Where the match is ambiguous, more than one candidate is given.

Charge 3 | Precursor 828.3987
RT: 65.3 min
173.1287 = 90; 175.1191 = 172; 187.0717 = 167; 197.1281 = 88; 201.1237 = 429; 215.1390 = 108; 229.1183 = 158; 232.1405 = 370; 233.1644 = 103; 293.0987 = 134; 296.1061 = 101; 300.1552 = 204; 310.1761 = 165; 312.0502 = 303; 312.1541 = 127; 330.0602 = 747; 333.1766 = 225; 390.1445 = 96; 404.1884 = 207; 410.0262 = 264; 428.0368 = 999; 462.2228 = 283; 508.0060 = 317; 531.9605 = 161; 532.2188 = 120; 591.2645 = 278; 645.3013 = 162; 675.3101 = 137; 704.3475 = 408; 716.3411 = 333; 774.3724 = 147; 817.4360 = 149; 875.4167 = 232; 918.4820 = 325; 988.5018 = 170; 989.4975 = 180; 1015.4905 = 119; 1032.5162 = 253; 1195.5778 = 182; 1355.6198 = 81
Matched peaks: 333.1766 y3 +GEK; 462.2228 y4 +E; 591.2645 y5 +E; 704.3475 y6 +L; 817.4360 y7 +L; 918.4820 y8 +T; 1032.5162 y9 +N; 1195.5778 y10 +Y; 1355.6198 y11 +C[+57.0215]; 390.1445 b3 +C[+57.0215]TQ; 532.2188 b5 +AA; 645.3013 b6 +L; 716.3411 b7 +A; 1015.4905 b10 +LGE; 875.4167 y15-H2O^2+; 300.1552 LGE internal
Possible sequences:
1) C[+57.0215]TQAALALGELC[+57.0215]YNTLLEEGEK (0.99)
Modifications: carbamidomethylation on C1 and carbamidomethylation on C12 | Formula: C105H171N27O38S2 | Error: +0.9 ppm | Backbone bonds with an ion: 14 of 21 | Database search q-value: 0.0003 | Measured neutral mass: 2482.174 Da | Order taken from the database: C1-Q3, L8-E10, G20-K22

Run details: Peptides were produced with trypsin as the protease.